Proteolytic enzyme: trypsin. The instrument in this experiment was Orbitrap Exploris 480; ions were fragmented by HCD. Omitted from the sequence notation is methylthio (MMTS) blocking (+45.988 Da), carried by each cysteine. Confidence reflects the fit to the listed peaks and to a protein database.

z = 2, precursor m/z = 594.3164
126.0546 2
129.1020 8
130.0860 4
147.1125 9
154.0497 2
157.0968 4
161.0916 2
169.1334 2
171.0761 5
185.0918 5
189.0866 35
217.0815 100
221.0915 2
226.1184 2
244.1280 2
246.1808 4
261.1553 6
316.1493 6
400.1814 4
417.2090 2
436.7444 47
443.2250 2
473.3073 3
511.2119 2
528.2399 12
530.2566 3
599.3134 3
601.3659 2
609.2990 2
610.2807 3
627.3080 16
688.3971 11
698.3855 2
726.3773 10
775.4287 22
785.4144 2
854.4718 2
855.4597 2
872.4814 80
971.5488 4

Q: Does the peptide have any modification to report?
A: No modifications to list.

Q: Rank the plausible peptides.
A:
#1 SEVPSSQQVVK, probability 0.99

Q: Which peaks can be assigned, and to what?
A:
y1-H2O	129.1020
y1-NH3	130.0860
y1	147.1125
int. PS-CO	157.0968
int. PS	185.0918
a2	189.0866
b2	217.0815
y2	246.1808
b3	316.1493
int. PSSQ	400.1814
y8++	436.7444
int. SQQV	443.2250
y4	473.3073
int. PSSQQ	528.2399
y5	601.3659
int. PSSQQV	627.3080
y6	688.3971
y7	775.4287
y8-H2O	854.4718
y8-NH3	855.4597
y8	872.4814
y9	971.5488

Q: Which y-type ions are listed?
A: y1, y2, y4, y5, y6, y7, y8 and y9.

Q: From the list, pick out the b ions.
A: b2 and b3.